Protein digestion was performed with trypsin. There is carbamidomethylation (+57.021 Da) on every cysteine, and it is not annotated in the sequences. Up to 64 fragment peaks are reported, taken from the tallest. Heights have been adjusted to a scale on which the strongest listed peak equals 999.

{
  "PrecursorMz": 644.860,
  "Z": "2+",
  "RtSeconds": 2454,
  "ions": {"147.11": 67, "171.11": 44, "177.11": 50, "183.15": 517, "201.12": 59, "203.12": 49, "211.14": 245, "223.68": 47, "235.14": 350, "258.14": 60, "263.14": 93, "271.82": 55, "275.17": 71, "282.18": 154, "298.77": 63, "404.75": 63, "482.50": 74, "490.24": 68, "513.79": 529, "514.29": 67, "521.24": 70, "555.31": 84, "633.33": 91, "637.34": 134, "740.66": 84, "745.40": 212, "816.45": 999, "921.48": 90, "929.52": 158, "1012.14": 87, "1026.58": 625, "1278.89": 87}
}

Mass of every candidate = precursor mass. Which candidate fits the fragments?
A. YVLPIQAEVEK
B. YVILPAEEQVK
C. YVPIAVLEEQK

C fits best. Per candidate, the matched b and y ions number 5 for A, 4 for B and 8 for C.

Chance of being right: 99%
What each peak is: 147.11 -> y1 | 171.11 -> int. AV | 183.15 -> int. PI-CO | 211.14 -> int. PI | 235.14 -> a2 | 258.14 -> y2-NH3 | 263.14 -> b2 | 275.17 -> y2 | 282.18 -> int. PIA | 513.79 -> y9++ | 745.40 -> y6 | 816.45 -> y7 | 929.52 -> y8 | 1026.58 -> y9